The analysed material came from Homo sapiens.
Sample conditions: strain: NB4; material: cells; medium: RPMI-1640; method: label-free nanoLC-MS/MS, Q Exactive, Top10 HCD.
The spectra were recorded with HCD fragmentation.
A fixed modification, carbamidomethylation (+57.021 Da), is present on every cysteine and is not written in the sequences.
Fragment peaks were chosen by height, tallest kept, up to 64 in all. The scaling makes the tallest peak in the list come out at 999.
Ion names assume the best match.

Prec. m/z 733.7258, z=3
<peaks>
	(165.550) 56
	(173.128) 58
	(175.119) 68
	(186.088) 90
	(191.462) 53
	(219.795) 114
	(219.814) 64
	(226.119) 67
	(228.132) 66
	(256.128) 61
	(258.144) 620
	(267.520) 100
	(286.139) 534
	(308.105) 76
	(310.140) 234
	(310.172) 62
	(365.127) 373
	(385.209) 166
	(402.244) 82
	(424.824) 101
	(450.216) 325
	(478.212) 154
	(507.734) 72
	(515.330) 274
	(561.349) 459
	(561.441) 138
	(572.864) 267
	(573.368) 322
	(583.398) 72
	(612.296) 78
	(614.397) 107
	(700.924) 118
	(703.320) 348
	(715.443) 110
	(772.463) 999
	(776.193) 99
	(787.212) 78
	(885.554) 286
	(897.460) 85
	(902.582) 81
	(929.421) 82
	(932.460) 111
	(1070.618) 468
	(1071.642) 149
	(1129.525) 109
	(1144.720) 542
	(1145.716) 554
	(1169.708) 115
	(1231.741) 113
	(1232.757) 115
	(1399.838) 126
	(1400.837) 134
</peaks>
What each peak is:
y7: 772.46
internal TVG: 258.14
y10: 1070.62
b3: 365.13
b6: 703.32
a4: 450.22
y8: 885.55
y4: 515.33
b4: 478.21
y11: 1169.71
y6: 715.44
b10: 1129.53
y5: 614.40
y3: 402.24
b8: 929.42
internal PETVGQ: 612.30
b2: 308.11
y2-H2O: 228.13
Call: FCGLPQPETVGQLGTVLRNL
Probability: 0.99
Precursor error: +1.7 ppm
Backbone bonds with an ion: 13 of 19
From protein: Myeloperoxidase (MPO, P05164)
Residues: 605-624
Precursor neutral mass: 2198.156 Da
Residues the ladder does not order: F1-C2, P5-Q6, P7-E8, G11-Q12, R18-L20